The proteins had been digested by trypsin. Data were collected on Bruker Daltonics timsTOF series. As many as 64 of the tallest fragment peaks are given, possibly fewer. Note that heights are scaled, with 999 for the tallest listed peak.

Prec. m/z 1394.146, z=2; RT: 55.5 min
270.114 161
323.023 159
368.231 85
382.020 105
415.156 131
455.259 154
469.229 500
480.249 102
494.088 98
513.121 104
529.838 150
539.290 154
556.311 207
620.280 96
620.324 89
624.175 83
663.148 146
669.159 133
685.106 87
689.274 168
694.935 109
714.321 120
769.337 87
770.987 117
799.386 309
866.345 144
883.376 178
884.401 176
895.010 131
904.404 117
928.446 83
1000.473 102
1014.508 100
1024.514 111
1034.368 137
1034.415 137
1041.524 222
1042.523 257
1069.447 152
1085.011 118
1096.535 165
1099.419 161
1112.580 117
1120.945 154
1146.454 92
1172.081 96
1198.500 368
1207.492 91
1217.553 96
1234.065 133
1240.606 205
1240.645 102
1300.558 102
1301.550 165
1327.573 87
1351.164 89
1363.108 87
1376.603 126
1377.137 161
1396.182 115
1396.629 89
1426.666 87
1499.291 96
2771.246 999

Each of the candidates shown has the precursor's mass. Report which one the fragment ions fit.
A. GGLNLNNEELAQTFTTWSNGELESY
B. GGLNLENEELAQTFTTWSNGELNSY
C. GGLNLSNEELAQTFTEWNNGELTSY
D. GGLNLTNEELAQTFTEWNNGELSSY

The answer is GGLNLTNEELAQTFTEWNNGELSSY, option D. Matches (b and y ions) = 1 for A, 3 for B, 1 for C and 12 for D.

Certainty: firm
Matched peaks:
internal NNGE: 415.156
b5: 455.259
y4: 469.229
b6-NH3: 539.290
b6: 556.311
y7: 769.337
b8: 799.386
y8-NH3: 866.345
y8: 883.376
b9: 928.446
b10-NH3: 1024.514
b10: 1041.524
b10 iso1: 1042.523
y9: 1069.447
b11: 1112.580
y10: 1198.500
b12: 1240.606